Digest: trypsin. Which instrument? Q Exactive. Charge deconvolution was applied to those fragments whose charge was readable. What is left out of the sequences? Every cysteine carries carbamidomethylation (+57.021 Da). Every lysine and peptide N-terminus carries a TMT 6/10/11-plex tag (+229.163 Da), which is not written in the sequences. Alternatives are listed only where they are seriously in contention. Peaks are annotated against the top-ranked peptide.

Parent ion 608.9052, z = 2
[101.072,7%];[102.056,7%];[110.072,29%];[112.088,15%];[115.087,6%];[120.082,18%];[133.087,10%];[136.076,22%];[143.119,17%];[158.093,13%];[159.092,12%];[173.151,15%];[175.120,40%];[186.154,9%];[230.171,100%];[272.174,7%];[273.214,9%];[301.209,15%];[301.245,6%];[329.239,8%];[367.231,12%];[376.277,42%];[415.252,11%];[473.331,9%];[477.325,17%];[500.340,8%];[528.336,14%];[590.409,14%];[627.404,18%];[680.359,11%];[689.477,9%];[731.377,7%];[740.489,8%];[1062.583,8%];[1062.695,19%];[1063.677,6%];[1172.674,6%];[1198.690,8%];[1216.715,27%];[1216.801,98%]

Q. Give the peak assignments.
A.
376.277,y_1
477.325,y_2
590.409,y_3
689.477,y_4
301.209,b_1
415.252,b_2
528.336,b_3
627.404,b_4
740.489,b_5
273.214,a_1
500.340,a_3
1216.801,precursor
230.171,whole tag

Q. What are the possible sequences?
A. ANLVITK, 0.99

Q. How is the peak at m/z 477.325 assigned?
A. m/z 477.325, ion y_2, the last 2 residues (TK), charge 1+.

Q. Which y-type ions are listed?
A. y1, y2, y3 and y4.

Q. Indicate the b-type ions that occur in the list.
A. b1, b2, b3, b4 and b5.

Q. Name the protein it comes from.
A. Insulinase family protein (H16_A0364, Q0KEQ6), residues 189 to 195.